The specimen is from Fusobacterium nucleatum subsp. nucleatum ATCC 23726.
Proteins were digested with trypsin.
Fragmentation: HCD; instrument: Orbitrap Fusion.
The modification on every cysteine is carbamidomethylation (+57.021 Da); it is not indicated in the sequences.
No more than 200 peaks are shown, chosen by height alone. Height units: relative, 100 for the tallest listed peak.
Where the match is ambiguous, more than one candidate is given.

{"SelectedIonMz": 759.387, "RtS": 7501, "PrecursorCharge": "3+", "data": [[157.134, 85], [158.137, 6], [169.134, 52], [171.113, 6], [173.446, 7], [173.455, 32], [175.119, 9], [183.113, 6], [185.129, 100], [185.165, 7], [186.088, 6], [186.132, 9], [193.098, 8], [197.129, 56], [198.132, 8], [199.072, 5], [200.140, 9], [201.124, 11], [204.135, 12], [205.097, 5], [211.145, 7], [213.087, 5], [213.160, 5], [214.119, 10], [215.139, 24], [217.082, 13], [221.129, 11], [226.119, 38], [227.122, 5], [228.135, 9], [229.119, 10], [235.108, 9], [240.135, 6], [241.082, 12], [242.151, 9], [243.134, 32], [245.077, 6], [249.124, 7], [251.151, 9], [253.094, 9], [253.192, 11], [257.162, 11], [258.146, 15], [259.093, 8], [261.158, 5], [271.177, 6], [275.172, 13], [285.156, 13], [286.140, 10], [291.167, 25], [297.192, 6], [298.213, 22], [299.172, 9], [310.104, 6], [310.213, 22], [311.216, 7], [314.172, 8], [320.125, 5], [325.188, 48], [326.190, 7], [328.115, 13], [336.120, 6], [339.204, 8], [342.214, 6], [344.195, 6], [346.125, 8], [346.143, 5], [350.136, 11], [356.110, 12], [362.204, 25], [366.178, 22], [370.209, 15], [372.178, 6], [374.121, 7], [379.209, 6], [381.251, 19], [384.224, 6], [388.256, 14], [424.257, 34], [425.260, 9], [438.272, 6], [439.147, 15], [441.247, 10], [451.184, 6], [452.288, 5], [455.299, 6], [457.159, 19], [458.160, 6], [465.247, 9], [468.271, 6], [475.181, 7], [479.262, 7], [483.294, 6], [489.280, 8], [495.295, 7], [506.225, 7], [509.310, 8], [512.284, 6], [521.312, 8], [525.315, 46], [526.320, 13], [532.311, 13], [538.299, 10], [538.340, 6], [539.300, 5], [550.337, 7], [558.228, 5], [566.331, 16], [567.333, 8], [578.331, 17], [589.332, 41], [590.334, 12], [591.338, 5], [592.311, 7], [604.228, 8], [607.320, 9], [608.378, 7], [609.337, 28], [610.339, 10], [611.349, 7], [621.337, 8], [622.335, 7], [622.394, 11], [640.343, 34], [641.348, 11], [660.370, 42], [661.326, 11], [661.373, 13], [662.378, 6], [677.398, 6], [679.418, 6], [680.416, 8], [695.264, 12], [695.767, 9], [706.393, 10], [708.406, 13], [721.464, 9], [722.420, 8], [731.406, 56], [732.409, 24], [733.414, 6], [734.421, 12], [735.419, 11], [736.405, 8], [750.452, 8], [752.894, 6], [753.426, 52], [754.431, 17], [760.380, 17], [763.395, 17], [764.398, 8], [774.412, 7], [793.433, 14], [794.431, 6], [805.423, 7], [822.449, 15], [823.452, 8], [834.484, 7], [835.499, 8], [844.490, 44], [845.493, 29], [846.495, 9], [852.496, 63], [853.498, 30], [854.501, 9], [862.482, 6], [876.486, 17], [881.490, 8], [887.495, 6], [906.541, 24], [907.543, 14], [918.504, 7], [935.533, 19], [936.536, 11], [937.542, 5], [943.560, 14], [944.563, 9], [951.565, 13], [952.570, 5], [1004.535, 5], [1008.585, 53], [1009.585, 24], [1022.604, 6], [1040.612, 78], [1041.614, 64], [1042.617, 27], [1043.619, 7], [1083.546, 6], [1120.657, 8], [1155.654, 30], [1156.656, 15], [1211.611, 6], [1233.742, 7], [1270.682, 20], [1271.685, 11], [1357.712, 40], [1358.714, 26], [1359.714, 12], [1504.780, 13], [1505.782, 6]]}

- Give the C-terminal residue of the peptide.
  Lysine, i.e. K.

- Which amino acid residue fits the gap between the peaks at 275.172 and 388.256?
  A gap of 113.084 fits leucine or isoleucine (L/I), residue mass 113.084.

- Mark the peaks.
  y2 at 275.172, y3 at 388.256, y4 at 525.315, y5 at 640.343, y6 at 753.426, y7 at 852.496, y8 at 951.565, y9 at 1008.585, y10 at 1155.654, y10^2 at 578.331, y11 at 1270.682, y12 at 1357.712, y13 at 1504.780, y13^2 at 752.894, b2 at 185.129, b3 at 298.213, y2-18 at 257.162, y2-17 at 258.146, y6-17 at 736.405, y7-18 at 834.484, a2 at 157.134, internal AIE at 314.172, internal DFG at 320.125, internal EDT-18 at 328.115, internal EDT at 346.125, internal FSD at 350.136, internal EED-18 at 356.110, internal LDH at 366.178, internal IEE at 372.178, internal EED at 374.121, internal HLQ at 379.209, internal DTFS at 451.184, internal VLDH at 465.247, internal LDHL at 479.262, a2 iso1 at 158.137, b2 iso1 at 186.132, y4 iso1 at 526.320, y5 iso1 at 641.348, y6 iso1 at 754.431, y7 iso1 at 853.498, y7 iso2 at 854.501, y8 iso1 at 952.570, y9 iso1 at 1009.585, y10 iso1 at 1156.656, y11 iso1 at 1271.685, y12 iso1 at 1358.714, y12 iso2 at 1359.714, y13 iso1 at 1505.782

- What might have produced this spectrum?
  LAIEEDTFSDFGVVLDHLQK (prob. 0.99)